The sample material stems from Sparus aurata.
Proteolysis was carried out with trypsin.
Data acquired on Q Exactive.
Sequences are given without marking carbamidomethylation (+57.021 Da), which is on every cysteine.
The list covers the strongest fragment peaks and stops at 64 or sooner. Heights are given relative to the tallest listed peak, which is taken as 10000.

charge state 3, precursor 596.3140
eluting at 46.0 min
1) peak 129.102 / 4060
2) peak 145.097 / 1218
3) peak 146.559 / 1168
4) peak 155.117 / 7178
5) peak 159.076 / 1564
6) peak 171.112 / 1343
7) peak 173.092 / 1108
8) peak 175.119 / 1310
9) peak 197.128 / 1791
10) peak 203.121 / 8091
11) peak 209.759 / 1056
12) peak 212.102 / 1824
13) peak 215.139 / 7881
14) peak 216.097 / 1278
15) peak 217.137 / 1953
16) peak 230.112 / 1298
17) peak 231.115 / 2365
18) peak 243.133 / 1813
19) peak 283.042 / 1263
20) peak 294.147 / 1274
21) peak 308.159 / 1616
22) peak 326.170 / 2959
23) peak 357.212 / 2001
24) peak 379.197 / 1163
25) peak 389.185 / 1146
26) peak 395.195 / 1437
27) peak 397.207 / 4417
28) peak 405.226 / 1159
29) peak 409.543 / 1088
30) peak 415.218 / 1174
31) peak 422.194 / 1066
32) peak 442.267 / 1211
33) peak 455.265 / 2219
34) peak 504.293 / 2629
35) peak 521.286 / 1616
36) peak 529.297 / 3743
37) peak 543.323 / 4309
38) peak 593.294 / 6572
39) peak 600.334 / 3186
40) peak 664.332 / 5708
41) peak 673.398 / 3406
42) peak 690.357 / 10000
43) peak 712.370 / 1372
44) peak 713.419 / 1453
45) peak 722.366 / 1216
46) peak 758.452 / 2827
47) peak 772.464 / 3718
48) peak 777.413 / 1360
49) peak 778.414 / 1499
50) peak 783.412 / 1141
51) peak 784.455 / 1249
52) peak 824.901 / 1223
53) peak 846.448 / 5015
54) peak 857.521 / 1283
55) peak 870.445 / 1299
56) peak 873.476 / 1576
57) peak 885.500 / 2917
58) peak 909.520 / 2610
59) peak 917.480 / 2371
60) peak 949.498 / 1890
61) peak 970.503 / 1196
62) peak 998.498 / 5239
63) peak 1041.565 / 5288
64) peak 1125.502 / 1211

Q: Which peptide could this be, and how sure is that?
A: IRNQAEASAGVGEVVMR, probability 99%

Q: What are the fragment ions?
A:
175.119	y1
405.226	y3
203.121	y3²⁺
504.293	y4
690.357	y6
846.448	y8
917.480	y9
712.370	b6
783.412	b7
870.445	b8
998.498	b10
415.218	y8-NH3²⁺
970.503	a10
212.102	internal ASA-H2O
216.097	internal SAG
230.112	internal ASA

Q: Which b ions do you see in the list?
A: b6, b7, b8 and b10.